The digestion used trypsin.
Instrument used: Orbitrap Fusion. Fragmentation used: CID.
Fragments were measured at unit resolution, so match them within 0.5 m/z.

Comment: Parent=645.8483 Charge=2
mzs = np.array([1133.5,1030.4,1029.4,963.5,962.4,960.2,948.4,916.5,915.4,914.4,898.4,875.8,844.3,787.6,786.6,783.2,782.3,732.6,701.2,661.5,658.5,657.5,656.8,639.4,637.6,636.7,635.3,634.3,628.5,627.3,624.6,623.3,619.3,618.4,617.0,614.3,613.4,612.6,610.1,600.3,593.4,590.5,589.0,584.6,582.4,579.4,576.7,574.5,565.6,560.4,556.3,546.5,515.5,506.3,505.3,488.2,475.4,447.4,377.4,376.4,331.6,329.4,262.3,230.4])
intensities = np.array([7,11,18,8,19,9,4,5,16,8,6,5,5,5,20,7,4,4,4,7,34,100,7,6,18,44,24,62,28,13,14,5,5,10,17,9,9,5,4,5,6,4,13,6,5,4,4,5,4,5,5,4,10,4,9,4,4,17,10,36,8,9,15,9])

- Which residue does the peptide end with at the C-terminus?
  Lysine (K).

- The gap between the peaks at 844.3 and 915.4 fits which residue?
  It works out to 71.1, which fits alanine (A) (residue mass 71.0).

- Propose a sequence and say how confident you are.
  NFDQEPLAK[TMT6plex] (prob. 0.99)

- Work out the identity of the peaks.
  262.3 -> b_2; 329.4 -> y_4^2; 376.4 -> y_1; 447.4 -> y_2; 488.2 -> b_4-17; 505.3 -> b_4; 515.5 -> y_7^2; 560.4 -> y_3; 589.0 -> y_8^2; 634.3 -> b_5; 635.3 -> b_5 M+1; 636.7 -> p-18^2; 657.5 -> y_4; 658.5 -> y_4 M+1; 786.6 -> y_5; 787.6 -> y_5 M+1; 844.3 -> b_7; 898.4 -> b_8-17; 915.4 -> b_8; 916.5 -> b_8 M+1; 1029.4 -> y_7; 1030.4 -> y_7 M+1

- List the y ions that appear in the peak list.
  y1, y2, y3, y4, y5, y7 and y8.

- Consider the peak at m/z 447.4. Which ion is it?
  The annotation at m/z 447.4 is y_2, which stands for the last 2 residues (AK), charge 1+.

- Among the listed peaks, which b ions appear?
  b2, b4, b5, b7 and b8.

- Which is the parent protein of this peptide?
  Netrin receptor UNC5B (Unc5b, Q8K1S3), residues 154 to 162.